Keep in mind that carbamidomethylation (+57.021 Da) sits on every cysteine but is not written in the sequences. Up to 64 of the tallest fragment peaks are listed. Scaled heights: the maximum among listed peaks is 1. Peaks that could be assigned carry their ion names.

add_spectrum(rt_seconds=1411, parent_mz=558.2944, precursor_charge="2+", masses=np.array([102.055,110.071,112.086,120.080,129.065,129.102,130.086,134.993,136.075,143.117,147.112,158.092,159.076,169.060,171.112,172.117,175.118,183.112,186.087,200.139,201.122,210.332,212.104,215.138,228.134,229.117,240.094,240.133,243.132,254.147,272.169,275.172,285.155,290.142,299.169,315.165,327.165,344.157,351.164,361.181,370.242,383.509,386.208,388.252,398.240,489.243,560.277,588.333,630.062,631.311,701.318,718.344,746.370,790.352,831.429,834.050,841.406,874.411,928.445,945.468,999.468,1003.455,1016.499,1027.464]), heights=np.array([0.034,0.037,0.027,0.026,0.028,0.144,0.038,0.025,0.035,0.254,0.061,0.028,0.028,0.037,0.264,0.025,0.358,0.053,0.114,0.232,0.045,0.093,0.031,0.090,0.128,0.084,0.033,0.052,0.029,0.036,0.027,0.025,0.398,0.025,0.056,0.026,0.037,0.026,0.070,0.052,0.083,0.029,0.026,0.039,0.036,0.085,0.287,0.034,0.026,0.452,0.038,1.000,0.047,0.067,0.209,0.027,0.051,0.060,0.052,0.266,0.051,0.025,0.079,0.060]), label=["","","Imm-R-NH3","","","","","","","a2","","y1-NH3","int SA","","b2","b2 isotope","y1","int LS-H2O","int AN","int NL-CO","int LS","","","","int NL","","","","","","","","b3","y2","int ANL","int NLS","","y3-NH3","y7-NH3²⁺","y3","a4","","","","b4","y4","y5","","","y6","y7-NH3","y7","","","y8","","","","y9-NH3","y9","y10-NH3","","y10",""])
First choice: VANLSAAQADR, 0.99
Modified residues: none; Chemical formula: C45H78N16O17; Calculated mass: 1114.5731 Da; Matched intensity: 76%; Backbone bonds with an ion: 10 of 10; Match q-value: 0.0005; Measured neutral mass: 1114.574 Da; Order taken from the database: none

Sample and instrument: For digestion, trypsin was used. Acquired on Q Exactive HF-X.